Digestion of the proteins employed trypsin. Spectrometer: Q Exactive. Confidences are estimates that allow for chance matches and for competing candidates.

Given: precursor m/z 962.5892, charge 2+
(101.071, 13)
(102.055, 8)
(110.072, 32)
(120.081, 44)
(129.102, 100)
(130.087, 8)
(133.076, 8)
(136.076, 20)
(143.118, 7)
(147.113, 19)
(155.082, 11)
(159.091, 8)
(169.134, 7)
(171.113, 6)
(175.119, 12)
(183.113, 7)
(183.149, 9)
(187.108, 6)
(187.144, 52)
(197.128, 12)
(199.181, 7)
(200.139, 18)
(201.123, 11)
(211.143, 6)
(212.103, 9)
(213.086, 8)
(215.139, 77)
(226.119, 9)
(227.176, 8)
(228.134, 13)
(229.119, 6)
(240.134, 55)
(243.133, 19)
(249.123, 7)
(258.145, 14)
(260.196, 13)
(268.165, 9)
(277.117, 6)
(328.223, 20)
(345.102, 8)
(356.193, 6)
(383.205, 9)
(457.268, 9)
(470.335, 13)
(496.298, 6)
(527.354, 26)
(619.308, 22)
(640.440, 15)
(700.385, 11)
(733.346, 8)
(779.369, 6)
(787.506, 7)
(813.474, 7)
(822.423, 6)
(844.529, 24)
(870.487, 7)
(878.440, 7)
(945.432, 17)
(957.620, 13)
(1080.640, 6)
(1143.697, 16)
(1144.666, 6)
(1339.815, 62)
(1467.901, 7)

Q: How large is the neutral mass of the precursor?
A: First m/z − 1.00728, then × 2: 1923.164 Da.

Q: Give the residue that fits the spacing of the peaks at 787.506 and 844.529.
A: A difference of 57.023 is observed; it matches glycine (G), residue mass 57.021.

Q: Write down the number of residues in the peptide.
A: Number of residues: 17.

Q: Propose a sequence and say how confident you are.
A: TIIEKPVWLGFLGPIIK
Reliability: 99%
Alternatives: nothing close

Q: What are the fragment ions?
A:
102.055 imm E
120.081 imm F
129.102 y1-18
130.087 y1-17
143.118 int(LG-28)
147.113 y1
155.082 int(GP)
159.091 imm W
171.113 int(LG)
183.149 int(PI-28)
187.144 a2
197.128 b2-18
199.181 int(II-28)
211.143 int(PI)
215.139 b2
227.176 int(II)
240.134 int(EK-18)
243.133 int(IE)
258.145 int(EK)
260.196 y2
268.165 int(LGP)
328.223 b3
383.205 int(PVW)
457.268 b4
470.335 y4
527.354 y5
640.440 y6
700.385 int(PVWLGF)
787.506 y7
844.529 y8
957.620 y9
1080.640 b9
1143.697 y10
1339.815 y12
1467.901 y13